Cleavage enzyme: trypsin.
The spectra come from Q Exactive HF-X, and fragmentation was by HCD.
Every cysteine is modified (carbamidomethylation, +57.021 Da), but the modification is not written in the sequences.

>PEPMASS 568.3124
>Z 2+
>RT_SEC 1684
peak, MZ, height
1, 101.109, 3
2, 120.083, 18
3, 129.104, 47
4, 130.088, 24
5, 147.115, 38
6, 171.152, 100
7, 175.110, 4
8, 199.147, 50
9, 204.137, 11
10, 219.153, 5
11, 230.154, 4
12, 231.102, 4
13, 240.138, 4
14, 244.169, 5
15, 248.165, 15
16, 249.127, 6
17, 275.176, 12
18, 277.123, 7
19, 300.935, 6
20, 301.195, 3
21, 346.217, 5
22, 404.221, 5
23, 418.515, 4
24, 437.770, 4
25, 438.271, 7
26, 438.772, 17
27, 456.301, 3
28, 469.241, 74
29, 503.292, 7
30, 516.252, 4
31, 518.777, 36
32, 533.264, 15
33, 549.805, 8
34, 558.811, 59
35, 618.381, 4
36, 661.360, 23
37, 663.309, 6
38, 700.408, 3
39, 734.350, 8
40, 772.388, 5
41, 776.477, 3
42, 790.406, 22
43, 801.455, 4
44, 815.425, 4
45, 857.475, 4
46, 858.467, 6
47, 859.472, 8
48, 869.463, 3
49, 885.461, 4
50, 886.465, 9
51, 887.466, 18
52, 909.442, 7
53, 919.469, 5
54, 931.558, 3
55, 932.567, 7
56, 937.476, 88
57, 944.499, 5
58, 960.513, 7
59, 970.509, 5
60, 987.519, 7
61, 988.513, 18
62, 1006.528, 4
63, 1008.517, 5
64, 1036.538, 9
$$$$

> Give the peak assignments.
y_1 (147.115); y_2 (204.137); y_3 (275.176); y_4 (404.221); y_5 (533.264); y_6 (661.360); y_7 (790.406); y_8 (937.476); y_8^2 (469.241); y_9 (1036.538); y_9^2 (518.777); b_2 (199.147); b_3 (346.217); y_1-18 (129.104); y_1-17 (130.088); y_7-18 (772.388); y_8-18 (919.469); a_2 (171.152); FE-28 internal (249.127); FE internal (277.123); immonium K (101.109); immonium F (120.083)

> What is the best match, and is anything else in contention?
VVFEKEEAGK - 0.99

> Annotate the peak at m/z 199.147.
Peak at m/z 199.147, assigned b_2: the first 2 residues (VV), charge 1+.

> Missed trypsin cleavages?
Number missed: 1, directly after K5.